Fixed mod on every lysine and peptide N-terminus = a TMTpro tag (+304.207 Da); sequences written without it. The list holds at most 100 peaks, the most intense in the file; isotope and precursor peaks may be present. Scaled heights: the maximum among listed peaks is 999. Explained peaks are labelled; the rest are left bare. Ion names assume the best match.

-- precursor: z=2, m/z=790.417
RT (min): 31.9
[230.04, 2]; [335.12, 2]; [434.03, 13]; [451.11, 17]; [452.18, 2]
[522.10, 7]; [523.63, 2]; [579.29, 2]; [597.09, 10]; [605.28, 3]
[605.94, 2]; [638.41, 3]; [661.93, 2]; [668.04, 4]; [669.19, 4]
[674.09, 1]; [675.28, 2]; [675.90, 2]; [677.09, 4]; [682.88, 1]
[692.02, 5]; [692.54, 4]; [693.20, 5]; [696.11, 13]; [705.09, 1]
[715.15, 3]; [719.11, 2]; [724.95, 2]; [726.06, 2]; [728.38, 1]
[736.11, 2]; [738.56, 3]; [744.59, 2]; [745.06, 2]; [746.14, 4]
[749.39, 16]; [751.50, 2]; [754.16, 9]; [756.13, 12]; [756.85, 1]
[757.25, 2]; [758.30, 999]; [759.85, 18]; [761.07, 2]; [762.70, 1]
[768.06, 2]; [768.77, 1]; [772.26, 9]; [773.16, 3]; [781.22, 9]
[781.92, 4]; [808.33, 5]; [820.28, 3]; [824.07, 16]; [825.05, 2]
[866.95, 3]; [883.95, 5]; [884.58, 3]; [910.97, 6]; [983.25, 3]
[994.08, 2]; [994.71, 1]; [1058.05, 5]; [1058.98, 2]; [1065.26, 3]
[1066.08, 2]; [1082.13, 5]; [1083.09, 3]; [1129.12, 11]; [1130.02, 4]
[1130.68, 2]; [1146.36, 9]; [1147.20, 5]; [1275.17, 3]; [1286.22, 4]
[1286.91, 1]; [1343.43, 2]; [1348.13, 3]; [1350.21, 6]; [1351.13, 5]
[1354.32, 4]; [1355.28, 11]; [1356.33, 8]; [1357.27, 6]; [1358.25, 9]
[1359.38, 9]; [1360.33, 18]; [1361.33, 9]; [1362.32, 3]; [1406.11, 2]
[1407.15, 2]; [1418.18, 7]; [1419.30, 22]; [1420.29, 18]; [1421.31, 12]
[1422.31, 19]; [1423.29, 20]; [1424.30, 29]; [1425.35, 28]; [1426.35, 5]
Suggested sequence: EM(+31.99)VQSM(+15.99)AK 40% / another sequence or form 60%
Measured neutral mass: 1578.819 Da

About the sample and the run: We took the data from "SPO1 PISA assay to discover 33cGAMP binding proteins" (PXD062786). Material from Bacillus phage SPO1 was analysed. Enzyme used for proteolysis: trypsin. Acquisition details: instrument Orbitrap Eclipse, fragmentation CID. Fragment masses are of low resolution, good to about 0.5 m/z.